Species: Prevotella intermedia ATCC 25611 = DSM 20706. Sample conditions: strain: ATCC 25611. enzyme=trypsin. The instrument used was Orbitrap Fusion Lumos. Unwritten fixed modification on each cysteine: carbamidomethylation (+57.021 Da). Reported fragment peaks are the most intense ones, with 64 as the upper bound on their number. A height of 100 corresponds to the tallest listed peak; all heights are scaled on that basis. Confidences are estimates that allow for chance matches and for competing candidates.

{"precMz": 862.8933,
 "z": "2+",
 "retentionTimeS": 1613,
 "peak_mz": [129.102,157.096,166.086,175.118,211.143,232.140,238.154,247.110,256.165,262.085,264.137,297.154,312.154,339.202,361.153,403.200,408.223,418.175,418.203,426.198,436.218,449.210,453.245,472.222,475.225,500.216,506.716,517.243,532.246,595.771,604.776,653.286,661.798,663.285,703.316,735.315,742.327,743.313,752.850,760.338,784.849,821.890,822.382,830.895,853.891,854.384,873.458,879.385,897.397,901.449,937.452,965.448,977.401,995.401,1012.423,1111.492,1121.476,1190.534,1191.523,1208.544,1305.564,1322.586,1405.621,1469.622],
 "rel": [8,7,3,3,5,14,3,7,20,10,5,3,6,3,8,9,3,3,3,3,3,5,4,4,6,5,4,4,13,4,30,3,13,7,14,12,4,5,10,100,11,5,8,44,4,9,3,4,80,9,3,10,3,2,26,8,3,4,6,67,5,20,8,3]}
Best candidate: GVVM(ox)NPVDHPMGGGEGR (prob. 99%)
Mods: oxidation on M4 | Elemental formula: C70H113N23O24S2 | Precursor mass error: -2.9 ppm | Matched intensity: 93% | Bonds covered: 14 of 16 | Observed mass: 1723.772 Da | Order not shown by the fragments: G1-V2, G14-E15
Peaks accounted for: y1 (175.118), y2 (232.140), y4 (418.203), y5 (475.225), y6 (532.246), y7 (663.285), y8 (760.338), y9 (897.397), y10 (1012.423), y10²⁺ (506.716), y11 (1111.492), y12 (1208.544), y12²⁺ (604.776), y13 (1322.586), y13²⁺ (661.798), y14 (1469.622), y14²⁺ (735.315), y15²⁺ (784.849), b2 (157.096), b3 (256.165), b4 (403.200), b5 (517.243), b9 (965.448), y8-H2O (742.327), y8-NH3 (743.313), y9-H2O (879.385), y10-NH3 (995.401), y12-H2O (1190.534), y12-NH3 (1191.523), y12-H2O²⁺ (595.771), y13-NH3 (1305.564), y13-NH3²⁺ (653.286), y14-CH4SO (1405.621), y14-CH4SO²⁺ (703.316), y15-CH4SO²⁺ (752.850), b3-H2O (238.154), b4-CH4SO (339.202), b5-CH4SO (453.245), b5-NH3 (500.216), b9-CH4SO (901.449), a2 (129.102), a9 (937.452), p-CH4SO²⁺ (830.895), p-H2O²⁺ (853.891), p-NH3²⁺ (854.384), internal VM(ox) (247.110), internal M(ox)N (262.085), internal PVD (312.154), internal VM(ox)N (361.153), internal NPVD (426.198), internal PVDH (449.210)